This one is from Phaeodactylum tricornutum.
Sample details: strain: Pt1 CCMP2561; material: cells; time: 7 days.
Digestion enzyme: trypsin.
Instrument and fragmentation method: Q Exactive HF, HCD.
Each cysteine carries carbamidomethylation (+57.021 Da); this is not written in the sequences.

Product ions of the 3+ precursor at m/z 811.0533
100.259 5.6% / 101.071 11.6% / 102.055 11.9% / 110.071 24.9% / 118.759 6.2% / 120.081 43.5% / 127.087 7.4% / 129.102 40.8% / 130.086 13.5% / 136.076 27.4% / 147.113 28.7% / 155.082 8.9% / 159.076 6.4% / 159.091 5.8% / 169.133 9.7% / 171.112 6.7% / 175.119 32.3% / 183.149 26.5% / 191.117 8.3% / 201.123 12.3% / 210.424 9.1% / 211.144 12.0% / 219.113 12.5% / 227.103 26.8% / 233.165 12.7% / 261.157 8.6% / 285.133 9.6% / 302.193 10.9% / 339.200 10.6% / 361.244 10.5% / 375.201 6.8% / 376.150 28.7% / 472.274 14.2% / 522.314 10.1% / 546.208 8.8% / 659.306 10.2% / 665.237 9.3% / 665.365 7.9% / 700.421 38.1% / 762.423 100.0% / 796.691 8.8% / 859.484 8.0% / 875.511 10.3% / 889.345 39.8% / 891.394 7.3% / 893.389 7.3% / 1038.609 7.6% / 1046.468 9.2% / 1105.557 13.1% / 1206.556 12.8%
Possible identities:
* HFTCIDDPYDEPLQPEITLK, probability 90%
Modified residues: only the fixed ones
Formula: C109H163N25O36S
Theoretical neutral mass: 2430.1413 Da
Matched intensity: 46%
Backbone bonds with an ion: 9 of 19
Assignments:
101.071  Imm-Q
102.055  Imm-E
110.071  Imm-H
120.081  Imm-F
129.102  y1-H2O
130.086  y1-NH3
136.076  Imm-Y
147.113  y1
285.133  b2
302.193  y5++
339.200  internal-PLQ
361.244  y3
376.150  internal-DPY
546.208  b4
659.306  b5
700.421  y6
889.345  b7
1038.609  y9